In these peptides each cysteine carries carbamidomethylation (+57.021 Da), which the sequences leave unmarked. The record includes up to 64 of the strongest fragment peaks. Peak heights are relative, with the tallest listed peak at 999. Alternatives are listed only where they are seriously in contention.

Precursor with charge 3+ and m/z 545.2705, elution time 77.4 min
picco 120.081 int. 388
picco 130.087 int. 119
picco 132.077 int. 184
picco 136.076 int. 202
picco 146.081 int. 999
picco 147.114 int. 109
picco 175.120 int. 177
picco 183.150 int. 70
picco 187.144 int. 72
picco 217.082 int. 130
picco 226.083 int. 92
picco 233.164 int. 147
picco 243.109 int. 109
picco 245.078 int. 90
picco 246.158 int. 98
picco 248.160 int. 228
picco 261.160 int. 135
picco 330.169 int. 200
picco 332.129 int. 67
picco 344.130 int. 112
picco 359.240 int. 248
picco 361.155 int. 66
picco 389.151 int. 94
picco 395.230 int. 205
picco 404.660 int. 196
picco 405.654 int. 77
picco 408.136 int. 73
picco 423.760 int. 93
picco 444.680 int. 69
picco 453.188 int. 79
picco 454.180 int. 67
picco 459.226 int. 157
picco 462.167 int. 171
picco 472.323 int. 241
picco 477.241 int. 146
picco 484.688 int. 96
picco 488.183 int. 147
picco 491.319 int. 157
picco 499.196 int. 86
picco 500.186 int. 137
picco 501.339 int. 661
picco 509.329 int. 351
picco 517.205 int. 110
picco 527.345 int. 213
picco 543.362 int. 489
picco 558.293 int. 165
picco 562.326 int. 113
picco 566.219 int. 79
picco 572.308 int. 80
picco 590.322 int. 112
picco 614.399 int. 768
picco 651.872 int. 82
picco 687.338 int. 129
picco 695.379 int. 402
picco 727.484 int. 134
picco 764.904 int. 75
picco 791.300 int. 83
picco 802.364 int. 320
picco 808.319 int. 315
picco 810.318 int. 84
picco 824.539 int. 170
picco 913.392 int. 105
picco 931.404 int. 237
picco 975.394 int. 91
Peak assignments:
120.081,F immonium
130.087,y1-NH3
136.076,Y immonium
147.114,y1
233.164,a2
248.160,y2
261.160,b2
330.169,int. LSE
395.230,y3
459.226,b4-H2O
477.241,b4
558.293,y4
562.326,a5
572.308,b5-H2O
590.322,b5
687.338,y5
802.364,y6
913.392,y7-H2O
931.404,y7
Candidate: FLSELLEDEYFTK - almost certain
Mass error: -1.6 ppm | Bonds covered: 10 of 12 | Species: Aspergillus oryzae | Measured neutral mass: 1632.790 Da

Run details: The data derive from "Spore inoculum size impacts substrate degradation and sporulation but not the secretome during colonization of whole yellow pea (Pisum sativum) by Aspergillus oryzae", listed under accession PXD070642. The study's record names Lathyrus oleraceus and Aspergillus oryzae RIB40. Experimental condition: material: aqueous extract of colonized pea; time: 7 days; medium: whole yellow pea (solid-state fermentation). Protein cleavage by trypsin. Instrument for these spectra: Orbitrap Exploris 480.